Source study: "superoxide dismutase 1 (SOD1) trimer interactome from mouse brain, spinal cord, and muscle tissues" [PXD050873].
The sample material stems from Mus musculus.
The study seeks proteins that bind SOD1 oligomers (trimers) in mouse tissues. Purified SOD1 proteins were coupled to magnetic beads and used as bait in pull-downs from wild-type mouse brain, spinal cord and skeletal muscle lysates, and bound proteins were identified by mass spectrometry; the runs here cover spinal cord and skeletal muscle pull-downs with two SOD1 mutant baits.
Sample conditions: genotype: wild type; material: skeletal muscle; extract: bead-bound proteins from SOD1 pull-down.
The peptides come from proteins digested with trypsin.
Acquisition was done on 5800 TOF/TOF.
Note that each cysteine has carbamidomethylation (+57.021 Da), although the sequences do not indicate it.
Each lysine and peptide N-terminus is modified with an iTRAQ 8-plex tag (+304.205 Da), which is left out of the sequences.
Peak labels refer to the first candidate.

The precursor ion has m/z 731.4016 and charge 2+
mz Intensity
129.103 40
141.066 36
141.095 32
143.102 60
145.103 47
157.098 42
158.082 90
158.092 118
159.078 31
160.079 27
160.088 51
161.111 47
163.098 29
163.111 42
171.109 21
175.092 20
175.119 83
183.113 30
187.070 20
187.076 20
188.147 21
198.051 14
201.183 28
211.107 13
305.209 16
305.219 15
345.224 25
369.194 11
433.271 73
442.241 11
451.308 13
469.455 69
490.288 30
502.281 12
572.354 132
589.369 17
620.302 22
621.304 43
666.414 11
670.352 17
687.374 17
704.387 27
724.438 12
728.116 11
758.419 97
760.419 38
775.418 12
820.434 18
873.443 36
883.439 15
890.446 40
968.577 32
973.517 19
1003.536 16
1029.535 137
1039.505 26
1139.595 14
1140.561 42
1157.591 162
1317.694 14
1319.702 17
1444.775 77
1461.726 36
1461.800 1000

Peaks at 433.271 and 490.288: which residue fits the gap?
Gap: 57.017 | Match: glycine (G) | Residue mass: 57.021

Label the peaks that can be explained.
parent (1461.800), b(9)-17 (1157.591), y(10) (1029.535), y(5) (572.354), y(1)-17 (158.092), y(7) (758.419), y(1) (175.119), b(1) (433.271), b(6) (890.446), y(8) (873.443), b(2) (490.288), b(4) (704.387), y(3) (345.224), y(6)-17 (670.352), b(3) (589.369), y(6) (687.374), b(7) (1003.536), b(5) (775.418), y(4)-17 (442.241)

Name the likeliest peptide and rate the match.
QGVDADINGLR - 99%

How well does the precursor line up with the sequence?
-0.2 ppm, based on a calculated m/z of 731.4018.